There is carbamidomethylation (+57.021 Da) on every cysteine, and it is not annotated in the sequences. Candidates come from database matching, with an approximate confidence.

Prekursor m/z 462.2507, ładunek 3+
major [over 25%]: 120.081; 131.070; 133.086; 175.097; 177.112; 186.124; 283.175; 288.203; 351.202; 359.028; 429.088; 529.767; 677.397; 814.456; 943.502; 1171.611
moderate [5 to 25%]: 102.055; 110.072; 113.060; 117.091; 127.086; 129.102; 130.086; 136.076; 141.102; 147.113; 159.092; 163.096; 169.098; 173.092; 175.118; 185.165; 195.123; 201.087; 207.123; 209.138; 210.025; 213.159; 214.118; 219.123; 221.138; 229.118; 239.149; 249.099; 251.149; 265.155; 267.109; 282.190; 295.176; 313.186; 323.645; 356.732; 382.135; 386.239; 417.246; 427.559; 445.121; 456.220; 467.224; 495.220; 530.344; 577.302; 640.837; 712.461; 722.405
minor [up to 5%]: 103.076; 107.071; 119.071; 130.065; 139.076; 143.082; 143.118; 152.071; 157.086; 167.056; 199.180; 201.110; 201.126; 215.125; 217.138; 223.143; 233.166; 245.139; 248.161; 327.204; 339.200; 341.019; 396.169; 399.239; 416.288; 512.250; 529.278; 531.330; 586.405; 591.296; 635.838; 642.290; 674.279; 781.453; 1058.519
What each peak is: y1 at 175.12 | y2 at 288.20 | y3 at 417.25 | y5 at 677.40 | y5 2+ at 339.20 | y6 at 814.46 | y7 at 943.50 | y8 at 1058.52 | y8 2+ at 529.77 | y9 at 1171.61 | y10 2+ at 635.84 | b2 at 214.12 | b3 at 327.20 | y3-H2O at 399.24 | y9-H2O 2+ at 577.30 | a2 at 186.12 | int. DEH at 382.14 | int. LDEH at 495.22 | immonium E at 102.06 | immonium H at 110.07 | immonium F at 120.08
Putative peptide: NVLDEHFLELR
Probability: 90%
PTMs: none | Molecular formula: C62H97N17O19 | Calculated mass: 1383.7147 Da | Mass error: +11.3 ppm | Share of listed intensity explained: 38% | Cleavages seen: 9 of 10 | Residues whose order the peaks leave open: F7-L8

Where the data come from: The sample analysed here came from Arabidopsis thaliana. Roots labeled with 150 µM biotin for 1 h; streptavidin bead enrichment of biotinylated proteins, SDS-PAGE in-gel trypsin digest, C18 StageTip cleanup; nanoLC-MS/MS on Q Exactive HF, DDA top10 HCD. Sample conditions: strain: Col-0; material: root; treatment: biotin 150 µM, 1 h; extract: streptavidin pull-down of biotinylated proteins. The digest was prepared with trypsin. The data come from Q Exactive HF. Note that fragments of known charge are reported as if singly charged.